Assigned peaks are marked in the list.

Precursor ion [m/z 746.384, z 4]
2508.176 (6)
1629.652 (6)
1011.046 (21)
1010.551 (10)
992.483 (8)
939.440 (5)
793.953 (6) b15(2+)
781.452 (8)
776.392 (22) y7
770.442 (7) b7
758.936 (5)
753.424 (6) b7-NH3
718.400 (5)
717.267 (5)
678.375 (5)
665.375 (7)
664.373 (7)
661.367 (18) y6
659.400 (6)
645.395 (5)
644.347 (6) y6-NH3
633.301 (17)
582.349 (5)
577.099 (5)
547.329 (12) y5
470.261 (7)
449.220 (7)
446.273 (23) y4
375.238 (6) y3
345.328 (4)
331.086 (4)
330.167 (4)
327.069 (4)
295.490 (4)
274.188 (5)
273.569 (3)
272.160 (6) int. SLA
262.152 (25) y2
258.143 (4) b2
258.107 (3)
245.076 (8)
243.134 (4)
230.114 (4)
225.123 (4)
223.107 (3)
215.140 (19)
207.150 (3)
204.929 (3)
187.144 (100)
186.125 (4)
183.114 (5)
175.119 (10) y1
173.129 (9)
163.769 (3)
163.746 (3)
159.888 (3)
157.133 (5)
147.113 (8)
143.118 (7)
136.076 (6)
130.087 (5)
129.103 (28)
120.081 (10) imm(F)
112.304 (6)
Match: KELALNTAQFAKSLAM(ox)LGSSEDNTALSR (0.90)
Modifications: oxidation on M16
Calculated monoisotopic mass: 2981.5128 Da
Explained intensity: 28%
Organism: Homo sapiens

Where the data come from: The sample was sourced from Homo sapiens. The proteins were cleaved with trypsin. The spectra were recorded with HCD fragmentation.